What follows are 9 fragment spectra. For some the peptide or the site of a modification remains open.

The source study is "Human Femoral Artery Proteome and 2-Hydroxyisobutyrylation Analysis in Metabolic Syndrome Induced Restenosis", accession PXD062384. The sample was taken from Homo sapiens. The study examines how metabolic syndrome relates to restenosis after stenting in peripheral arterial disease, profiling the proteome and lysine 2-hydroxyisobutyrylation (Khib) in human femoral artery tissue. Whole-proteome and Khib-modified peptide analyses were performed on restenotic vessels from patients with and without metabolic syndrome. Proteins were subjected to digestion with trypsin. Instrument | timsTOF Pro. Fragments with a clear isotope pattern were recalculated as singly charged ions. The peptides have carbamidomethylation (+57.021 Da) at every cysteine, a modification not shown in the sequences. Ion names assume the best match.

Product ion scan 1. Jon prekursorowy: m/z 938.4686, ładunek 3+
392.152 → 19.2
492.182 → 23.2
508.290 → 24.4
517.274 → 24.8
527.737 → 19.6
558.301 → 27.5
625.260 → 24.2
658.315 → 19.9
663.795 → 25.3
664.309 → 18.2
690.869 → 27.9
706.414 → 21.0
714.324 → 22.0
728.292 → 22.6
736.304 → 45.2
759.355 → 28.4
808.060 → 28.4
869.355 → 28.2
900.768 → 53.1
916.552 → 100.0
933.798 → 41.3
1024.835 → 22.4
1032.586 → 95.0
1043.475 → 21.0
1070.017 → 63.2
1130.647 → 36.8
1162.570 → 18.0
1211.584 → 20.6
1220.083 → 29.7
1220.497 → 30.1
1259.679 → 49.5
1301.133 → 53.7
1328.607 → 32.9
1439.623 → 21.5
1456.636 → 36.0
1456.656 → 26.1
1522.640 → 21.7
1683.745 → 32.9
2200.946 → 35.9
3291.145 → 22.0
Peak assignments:
- y8+, 916.55
- y19++, 1070.02
- y23++, 1301.13
- y24+++, 900.77
- y10+, 1130.65
- b15+, 1683.75
- y12++, 690.87
- y6+, 706.41
- b6-NH3+, 658.32
- y21++, 1162.57
Leading candidate: IVYNNADGTEINEVEVDPITTFPLK and a sodium ion in place of a proton (+21.982 Da), position not fixed by the fragments 0.40; or something else 0.60

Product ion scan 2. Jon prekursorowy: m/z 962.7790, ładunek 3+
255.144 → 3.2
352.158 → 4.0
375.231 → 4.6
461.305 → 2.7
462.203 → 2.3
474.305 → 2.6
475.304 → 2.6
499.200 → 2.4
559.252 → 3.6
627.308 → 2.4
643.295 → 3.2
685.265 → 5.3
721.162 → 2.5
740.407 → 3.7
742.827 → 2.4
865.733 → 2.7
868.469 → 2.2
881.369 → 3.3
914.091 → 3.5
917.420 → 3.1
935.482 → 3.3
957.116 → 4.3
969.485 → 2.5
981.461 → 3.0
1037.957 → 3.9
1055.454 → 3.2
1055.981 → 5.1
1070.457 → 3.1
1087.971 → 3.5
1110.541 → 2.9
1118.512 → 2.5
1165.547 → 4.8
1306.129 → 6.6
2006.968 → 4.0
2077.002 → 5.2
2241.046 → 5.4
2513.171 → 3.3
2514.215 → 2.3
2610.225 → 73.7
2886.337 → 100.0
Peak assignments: no ion series assigned
Leading candidate: none found

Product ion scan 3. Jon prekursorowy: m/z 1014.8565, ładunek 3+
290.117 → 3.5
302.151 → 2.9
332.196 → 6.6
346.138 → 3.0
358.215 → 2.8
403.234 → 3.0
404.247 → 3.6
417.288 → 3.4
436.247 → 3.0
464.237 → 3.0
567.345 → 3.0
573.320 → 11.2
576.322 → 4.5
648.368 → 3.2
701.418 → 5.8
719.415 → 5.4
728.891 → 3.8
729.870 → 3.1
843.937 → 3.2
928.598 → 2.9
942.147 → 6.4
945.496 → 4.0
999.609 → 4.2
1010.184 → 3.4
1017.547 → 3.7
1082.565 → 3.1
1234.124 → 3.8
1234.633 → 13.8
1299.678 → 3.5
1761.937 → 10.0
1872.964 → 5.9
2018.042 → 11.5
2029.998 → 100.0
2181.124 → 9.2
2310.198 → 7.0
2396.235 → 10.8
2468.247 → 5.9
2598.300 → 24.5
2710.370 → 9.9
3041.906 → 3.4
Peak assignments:
- y23+, 2598.30
- y18+, 2018.04
- y5+, 573.32
- y21+, 2396.24
- y16+, 1761.94
- y19+, 2181.12
- b3+, 332.20
- y17-NH3+, 1872.96
- y6+, 701.42
- b5+, 576.32
- y17++, 945.50
- y22++, 1234.12
- internal MAS, 290.12
- y19-NH3++, 1082.57
- internal LLM, 358.22
Leading candidate: AFLLMASQYQQPHEN[+0.9840]DVAALLKPISEK 0.25; or something else 0.75

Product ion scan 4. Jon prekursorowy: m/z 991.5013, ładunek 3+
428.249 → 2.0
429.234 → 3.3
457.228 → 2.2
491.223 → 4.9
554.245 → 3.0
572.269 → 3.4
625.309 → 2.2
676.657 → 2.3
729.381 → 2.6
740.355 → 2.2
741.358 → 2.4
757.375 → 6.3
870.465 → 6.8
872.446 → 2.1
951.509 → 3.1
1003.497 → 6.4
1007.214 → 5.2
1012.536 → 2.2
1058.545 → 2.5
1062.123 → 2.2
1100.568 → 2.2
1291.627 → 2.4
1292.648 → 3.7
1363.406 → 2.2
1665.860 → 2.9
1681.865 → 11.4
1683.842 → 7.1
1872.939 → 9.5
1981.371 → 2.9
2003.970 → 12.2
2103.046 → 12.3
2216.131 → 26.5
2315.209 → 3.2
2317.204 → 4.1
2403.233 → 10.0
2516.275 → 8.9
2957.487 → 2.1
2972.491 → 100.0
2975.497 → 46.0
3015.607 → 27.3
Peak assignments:
- precursor+, 2972.49
- y19+, 2216.13
- y18+, 2103.05
- y17+, 2003.97
- b15+, 1681.87
- y16+, 1872.94
- y22+, 2516.28
- b8+, 870.47
- b7+, 757.38
- y4+, 491.22
- a4+, 429.23
- y20+, 2315.21
- b9-H2O+, 951.51
- b5-NH3+, 554.25
- a7+, 729.38
- y11+, 1291.63
- b4+, 457.23
- b7-NH3+, 740.36
- b10+, 1100.57
Leading candidate: LN[+0.9840]DLNSVLVMPTFHVPFTDLQVPSCK 0.85; or something else 0.15
Modifications: deamidation on N2; Formula: C134H210N32O40S2; Error: -0.1 ppm; Cleavages seen: 8 of 25; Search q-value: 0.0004; Protein match: Apolipoprotein B-100 (APOB, P04114); Residues: 3737-3762

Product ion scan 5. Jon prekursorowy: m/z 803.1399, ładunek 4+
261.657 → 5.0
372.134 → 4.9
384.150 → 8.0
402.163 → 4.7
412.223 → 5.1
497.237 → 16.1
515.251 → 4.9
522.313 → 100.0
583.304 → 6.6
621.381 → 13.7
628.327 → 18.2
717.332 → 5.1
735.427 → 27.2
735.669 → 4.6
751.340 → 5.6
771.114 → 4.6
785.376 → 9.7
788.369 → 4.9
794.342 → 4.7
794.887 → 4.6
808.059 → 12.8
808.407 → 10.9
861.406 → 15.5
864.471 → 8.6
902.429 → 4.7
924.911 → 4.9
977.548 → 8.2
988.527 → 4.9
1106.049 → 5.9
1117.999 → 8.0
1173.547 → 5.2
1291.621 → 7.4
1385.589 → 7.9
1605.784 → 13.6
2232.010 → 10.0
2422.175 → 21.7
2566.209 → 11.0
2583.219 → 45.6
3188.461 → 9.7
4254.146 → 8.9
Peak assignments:
- y4+, 522.31
- y6+, 735.43
- y21+, 2422.18
- b6+, 628.33
- b5-H2O+, 497.24
- y22+++, 861.41
- y5+, 621.38
- y21+++, 808.06
- y7+, 864.47
- y8+, 977.55
- y22++, 1291.62
- y19++, 1106.05
- b21++, 1173.55
- y4++, 261.66
- b7+, 788.37
- internal CPN, 372.13
- b5+, 515.25
- internal N[+0.9840]GTQ, 402.16
Leading candidate: IN[+0.9840]GTQICPNDLVAFHDFSSDLENVPHLR 0.85; or INGTQ[+0.9840]ICPNDLVAFHDFSSDLENVPHLR 0.05
These differ only in where the modification sits.
Modifications: deamidation on N2; Formula: C140H213N39O46S; Error: +1.8 ppm; Cleavages seen: 9 of 27; Protein match: Prolargin (PRELP, P51888); Residues: 326-353

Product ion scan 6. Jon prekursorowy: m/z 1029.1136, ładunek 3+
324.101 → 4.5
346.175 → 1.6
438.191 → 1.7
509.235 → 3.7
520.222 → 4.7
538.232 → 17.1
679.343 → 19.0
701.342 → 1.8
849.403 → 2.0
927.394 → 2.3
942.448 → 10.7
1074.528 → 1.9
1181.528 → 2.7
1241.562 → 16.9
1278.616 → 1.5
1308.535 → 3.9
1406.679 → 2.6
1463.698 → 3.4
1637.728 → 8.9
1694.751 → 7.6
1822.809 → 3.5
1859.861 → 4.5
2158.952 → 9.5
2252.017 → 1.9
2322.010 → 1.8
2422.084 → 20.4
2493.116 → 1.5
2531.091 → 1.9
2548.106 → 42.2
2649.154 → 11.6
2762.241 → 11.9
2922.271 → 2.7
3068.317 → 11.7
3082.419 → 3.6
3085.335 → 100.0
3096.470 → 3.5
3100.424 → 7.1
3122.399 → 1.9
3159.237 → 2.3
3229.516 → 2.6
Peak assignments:
- precursor+, 3085.34
- y22+, 2548.11
- b4+, 538.23
- y24+, 2762.24
- y23+, 2649.15
- y19+, 2158.95
- b4-H2O+, 520.22
- b2+, 324.10
- y25+, 2922.27
- b7+, 927.39
- y22-NH3+, 2531.09
- y20+, 2322.01
Leading candidate: YCLTPEYPELGEPAHNHHAHN[+0.9840]YYNSA 0.20; or YCLTPEYPELGEPAHN[+0.9840]HHAHNYYNSA 0.15; or YCLTPEYPELGEPAHNHHAHNYYN[+0.9840]SA 0.15; or something else 0.50
These differ only in where the modification sits.

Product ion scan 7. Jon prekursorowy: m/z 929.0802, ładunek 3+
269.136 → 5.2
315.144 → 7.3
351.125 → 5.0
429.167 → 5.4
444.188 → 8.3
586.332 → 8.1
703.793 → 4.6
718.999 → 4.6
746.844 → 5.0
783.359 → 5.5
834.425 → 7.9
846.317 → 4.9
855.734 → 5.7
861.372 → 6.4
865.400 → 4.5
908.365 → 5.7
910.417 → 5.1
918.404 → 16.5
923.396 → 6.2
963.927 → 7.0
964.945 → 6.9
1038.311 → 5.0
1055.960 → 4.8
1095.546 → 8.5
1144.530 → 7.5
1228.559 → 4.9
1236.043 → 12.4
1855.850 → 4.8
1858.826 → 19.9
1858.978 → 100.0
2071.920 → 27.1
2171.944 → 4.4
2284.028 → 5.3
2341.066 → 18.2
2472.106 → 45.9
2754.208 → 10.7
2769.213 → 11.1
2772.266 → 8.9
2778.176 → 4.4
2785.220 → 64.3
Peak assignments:
- precursor+, 2785.22
- y17+, 2071.92
- y21++, 1236.04
- b3+, 444.19
- b2+, 315.14
- precursor-NH3+++, 923.40
- y7+, 910.42
Leading candidate: WQEGNVFSCSVMHEALHN[-17.0265]HYTQK 0.25; or WQEGNVFSCSVMHEALHNHYTQ[-17.0265]K 0.10; or something else 0.65
These differ only in where the modification sits.

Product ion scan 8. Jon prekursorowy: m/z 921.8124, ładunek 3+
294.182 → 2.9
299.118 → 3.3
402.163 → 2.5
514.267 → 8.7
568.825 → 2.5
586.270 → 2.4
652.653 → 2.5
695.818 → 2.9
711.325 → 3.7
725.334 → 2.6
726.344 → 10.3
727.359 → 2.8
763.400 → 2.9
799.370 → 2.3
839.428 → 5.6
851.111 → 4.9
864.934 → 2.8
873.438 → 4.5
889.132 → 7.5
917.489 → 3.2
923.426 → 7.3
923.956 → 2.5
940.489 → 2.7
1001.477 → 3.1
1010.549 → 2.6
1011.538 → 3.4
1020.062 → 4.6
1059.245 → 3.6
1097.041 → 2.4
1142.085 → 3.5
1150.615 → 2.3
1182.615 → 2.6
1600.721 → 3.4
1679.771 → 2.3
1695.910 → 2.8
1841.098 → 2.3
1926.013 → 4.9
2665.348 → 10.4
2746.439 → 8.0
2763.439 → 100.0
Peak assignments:
- precursor+, 2763.44
- y6+, 726.34
- y4+, 514.27
- y7+, 839.43
- y2+, 294.18
- b13++, 727.36
- y8+, 940.49
- b18-H2O++, 1010.55
- y10+, 1182.62
- b10++, 568.83
Leading candidate: VPTAIHQLYLDSN[+0.9840]KIETIPN[+0.9840]GYFK 0.75; or VPTAIHQ[+0.9840]LYLDSNKIETIPN[+0.9840]GYFK 0.10; or something else 0.15
These differ only in where the modification sits.
Protein match: Prolargin (PRELP, P51888); Residues: 240-263

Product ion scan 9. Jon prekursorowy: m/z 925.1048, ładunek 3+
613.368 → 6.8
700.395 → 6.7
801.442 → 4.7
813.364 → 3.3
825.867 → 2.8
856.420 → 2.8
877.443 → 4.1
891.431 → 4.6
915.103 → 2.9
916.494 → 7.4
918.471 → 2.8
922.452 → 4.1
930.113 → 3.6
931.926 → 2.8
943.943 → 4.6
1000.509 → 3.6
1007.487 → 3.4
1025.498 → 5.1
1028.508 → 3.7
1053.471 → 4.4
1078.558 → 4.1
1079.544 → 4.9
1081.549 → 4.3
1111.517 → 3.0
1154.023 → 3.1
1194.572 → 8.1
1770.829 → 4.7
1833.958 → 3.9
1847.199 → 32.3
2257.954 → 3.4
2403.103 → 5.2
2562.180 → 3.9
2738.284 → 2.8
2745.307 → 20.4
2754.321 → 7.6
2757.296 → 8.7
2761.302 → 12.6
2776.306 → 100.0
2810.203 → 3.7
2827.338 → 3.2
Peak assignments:
- y10+, 1194.57
- y5+, 613.37
- y6+, 700.40
- y9+, 1079.54
- y7+, 801.44
- b9+, 1053.47
- b21-H2O+, 2257.95
Leading candidate: IQGMEHLEN[+0.9840]GPSVSVDYN[+0.9840]TSDPLIR 0.80; or something else 0.20